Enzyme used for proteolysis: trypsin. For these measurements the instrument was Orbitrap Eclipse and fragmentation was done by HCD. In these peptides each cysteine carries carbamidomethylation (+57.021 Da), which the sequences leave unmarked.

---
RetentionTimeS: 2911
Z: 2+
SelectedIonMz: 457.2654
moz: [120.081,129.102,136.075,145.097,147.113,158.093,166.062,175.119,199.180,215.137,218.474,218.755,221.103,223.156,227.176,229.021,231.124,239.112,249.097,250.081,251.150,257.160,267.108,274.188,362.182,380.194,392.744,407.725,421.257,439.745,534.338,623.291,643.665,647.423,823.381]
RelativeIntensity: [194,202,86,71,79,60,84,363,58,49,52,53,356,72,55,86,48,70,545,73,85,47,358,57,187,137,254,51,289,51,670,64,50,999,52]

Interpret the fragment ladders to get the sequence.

In neutral form, the 2+ precursor at m/z 457.2654 has a mass of 912.516 Da.

y ladder as read from the C-terminus, with water plus a proton (19.018) as the base:
y1 175.119: +156.101 = R
y2 274.188: +99.069 = V
y3 421.257: +147.069 = F
y4 534.338: +113.081 = L/I
y5 647.423: +113.085 = L/I
Last y ion to MH+: 266.10 = possibly E + H

We read the b series from the N-terminus, starting from a proton (1.007):
b2 267.108: +266.101 = possibly E + H
b3 380.194: +113.086 = L/I

Together the steps give (266.101 Da)LLFVR, with each open stretch written as its mass. I and L are not distinguished.

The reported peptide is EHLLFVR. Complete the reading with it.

EH weighs 266.102, for the gap of 266.101.
Its calculated mass is 912.518 Da, and the precursor gives 912.516.

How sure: near certain
Identified fragments:
mz,ion
175.12,y1
274.19,y2
421.26,y3
534.34,y4
647.42,y5
392.74,y6²⁺
267.11,b2
380.19,b3
158.09,y1-NH3
257.16,y2-NH3
249.10,b2-H2O
362.18,b3-H2O
239.11,a2
199.18,LL-CO internal
223.16,HL-CO internal
227.18,LL internal
251.15,HL internal
120.08,F immonium